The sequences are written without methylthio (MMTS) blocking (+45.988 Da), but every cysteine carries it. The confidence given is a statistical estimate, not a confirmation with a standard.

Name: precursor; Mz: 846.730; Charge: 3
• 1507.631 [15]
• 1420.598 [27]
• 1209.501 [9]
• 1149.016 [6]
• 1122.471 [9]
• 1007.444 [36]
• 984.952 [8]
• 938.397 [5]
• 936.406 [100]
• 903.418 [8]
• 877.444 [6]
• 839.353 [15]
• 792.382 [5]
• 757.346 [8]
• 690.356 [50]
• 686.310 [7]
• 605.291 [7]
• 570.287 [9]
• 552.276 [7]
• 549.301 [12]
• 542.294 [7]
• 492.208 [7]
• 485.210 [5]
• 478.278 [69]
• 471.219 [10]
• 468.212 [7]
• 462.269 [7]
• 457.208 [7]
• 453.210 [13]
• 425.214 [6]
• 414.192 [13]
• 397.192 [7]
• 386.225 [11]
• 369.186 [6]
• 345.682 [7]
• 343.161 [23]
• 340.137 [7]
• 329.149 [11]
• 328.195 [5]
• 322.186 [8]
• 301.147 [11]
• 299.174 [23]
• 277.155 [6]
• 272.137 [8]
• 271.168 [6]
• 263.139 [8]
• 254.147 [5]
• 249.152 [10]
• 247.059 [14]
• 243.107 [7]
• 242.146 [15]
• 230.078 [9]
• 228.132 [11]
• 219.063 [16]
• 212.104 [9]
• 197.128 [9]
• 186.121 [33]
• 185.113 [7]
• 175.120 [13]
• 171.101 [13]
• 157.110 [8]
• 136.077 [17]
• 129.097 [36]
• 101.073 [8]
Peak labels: Y immonium at 136.077 | y(1)-H2O at 157.110 | y(1) at 175.120 | PN internal at 212.104 | PC-CO internal at 219.063 | LGG internal at 228.132 | GGD internal at 230.078 | PC internal at 247.059 | VY internal at 263.139 | YL internal at 277.155 | b(4) at 299.174 | y(2) at 322.186 | LGGD internal at 343.161 | y(6)^2 at 345.682 | b(6)-H2O at 453.210 | YLGK internal at 462.269 | b(6) at 471.219 | y(4) at 478.278 | a(7) at 542.294 | b(7)-H2O at 552.276 | b(7) at 570.287 | y(6) at 690.356 | y(7) at 839.353 | y(17)^2 at 903.418 | y(8) at 936.406 | y(18)^2 at 984.952 | y(9) at 1007.444 | y(10) at 1122.471 | y(22)^2 at 1149.016 | y(11) at 1209.501 | y(13) at 1420.598 | y(14) at 1507.631
Best hit: GALGGDVYLGKSPNSDAPCPDGVFR
Posterior probability: 99%
Formula: C109H168N30O36S2
Theoretical neutral mass: 2537.1679 Da
Share of listed intensity explained: 65%
Cleavages seen: 16 of 24
Residues the ladder does not order: G1-L3, G5-D6, L9-K11, P13-N14, P20-D21, G22-V23

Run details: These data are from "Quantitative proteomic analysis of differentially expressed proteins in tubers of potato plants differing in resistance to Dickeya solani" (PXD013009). This sample is of Solanum tuberosum origin. Peptides were produced with trypsin as the protease. The peptides were measured on Q Exactive.